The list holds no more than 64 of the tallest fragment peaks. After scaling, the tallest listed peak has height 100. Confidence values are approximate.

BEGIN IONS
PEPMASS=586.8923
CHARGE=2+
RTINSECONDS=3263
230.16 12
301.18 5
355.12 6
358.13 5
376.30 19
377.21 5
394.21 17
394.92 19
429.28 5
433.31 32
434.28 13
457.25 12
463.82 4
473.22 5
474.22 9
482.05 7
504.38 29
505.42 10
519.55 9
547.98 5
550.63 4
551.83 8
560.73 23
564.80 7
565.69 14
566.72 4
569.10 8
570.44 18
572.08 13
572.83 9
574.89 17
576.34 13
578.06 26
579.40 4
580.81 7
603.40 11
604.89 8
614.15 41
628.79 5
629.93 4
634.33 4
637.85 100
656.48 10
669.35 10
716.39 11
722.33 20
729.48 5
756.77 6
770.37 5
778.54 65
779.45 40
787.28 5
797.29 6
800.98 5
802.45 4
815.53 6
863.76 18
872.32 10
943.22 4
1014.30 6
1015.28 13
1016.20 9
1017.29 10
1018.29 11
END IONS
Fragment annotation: 376.30: y1 +K(+229.16); 504.38: y2 +Q; 603.40: y3 +V; 716.39: y4 +L; 815.53: y5 +V; 301.18: b1 +(+229.16)-A; 457.25: b3 +GV; 570.44: b4 +L; 669.35: b5 +V; 429.28: a3; 578.06: precursor-H2O^2; 377.21: y1+i; 505.42: y2+i
ID: (+229.16)-AGVLVQK(+229.16)
Est. probability: 0.99
Bond coverage: 6 of 6
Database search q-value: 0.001
Observed mass: 1171.770 Da
Order taken from the database: none

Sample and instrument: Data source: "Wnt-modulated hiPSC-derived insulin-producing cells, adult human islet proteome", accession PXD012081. This sample is of Homo sapiens origin. Protease for the digest: trypsin. Spectra were recorded on Orbitrap Fusion using CID fragmentation. The fragment scans are low resolution (about ±0.5 m/z).